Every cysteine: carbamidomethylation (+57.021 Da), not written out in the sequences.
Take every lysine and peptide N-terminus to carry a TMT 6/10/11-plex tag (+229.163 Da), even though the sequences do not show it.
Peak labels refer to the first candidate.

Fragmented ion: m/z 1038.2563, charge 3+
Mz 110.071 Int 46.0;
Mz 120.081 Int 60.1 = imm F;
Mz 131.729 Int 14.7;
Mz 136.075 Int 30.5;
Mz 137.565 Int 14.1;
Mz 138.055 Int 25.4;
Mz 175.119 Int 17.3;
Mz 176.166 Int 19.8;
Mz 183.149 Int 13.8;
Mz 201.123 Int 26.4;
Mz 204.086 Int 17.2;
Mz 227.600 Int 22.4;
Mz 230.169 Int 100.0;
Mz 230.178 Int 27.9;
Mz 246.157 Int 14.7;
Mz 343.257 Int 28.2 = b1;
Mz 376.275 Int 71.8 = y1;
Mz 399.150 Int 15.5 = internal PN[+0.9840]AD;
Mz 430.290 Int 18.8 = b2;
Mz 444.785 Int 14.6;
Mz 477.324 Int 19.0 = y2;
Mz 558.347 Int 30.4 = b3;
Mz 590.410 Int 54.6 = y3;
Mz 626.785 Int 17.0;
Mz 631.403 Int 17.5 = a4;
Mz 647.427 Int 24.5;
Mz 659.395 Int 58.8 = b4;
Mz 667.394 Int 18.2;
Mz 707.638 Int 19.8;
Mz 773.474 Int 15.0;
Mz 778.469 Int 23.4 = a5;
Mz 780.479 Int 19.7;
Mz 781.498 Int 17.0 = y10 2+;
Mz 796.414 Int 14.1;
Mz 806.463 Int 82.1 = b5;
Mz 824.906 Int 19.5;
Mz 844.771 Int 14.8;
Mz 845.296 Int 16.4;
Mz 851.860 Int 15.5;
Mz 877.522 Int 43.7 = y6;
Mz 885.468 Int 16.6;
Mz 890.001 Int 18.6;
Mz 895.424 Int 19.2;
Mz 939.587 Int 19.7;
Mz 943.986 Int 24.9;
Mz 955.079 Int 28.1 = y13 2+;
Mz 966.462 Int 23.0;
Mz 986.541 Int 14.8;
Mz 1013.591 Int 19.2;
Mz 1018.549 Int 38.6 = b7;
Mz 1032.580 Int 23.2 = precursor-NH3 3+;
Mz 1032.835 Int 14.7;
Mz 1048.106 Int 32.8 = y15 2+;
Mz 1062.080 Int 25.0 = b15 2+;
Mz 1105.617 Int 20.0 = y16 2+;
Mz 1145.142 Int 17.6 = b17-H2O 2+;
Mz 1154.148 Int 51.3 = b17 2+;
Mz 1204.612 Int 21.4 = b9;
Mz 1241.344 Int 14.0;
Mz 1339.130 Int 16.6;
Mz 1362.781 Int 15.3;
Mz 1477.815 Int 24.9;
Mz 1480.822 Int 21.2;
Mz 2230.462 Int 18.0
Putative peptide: LSQTFPN[+0.9840]ADFAEITKLATDLTK
Chance of being right: 0.90
Formula: C133[13C]12H233N28[15N]3O43
Precursor mass error: +5.1 ppm
Matched intensity: 48%
Backbone bonds with an ion: 15 of 21
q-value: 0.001
Observed mass: 3111.747 Da

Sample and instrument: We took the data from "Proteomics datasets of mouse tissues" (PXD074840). The biological source of the sample is Mus musculus. Sample details: strain: C57BL/6N; sex: male and female mixed in TMT set. Protein cleavage by trypsin. Mass spectrometer Orbitrap Exploris 240, fragmentation HCD.